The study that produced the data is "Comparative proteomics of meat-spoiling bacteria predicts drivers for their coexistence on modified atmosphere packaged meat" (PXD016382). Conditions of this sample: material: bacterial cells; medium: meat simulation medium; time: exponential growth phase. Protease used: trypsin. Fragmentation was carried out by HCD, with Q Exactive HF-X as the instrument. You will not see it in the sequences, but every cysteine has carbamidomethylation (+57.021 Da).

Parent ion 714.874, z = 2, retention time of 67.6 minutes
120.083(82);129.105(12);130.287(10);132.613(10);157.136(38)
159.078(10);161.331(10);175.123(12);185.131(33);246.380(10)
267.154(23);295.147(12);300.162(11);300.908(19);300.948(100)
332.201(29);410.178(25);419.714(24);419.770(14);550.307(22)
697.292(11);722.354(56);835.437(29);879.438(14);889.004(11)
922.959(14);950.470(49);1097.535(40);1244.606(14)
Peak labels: y1 175.12, y4 550.31, y6 722.35, y7 835.44, y8 950.47, y9 1097.54, y10 1244.61, b2 185.13, b3 332.20, b8 879.44, a2 157.14, int(FF-28) 267.15, int(FF) 295.15, int(FFD) 410.18, Imm-F 120.08
Candidate: ALFFDIGDFIDR
Confidence: secure, 99%
Formula: C68H97N15O19
Cleavages seen: 7 of 11
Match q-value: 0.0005
Observed mass: 1427.733 Da
Order not fixed by the main ion series: A1-L2, G7-D8, F9-D11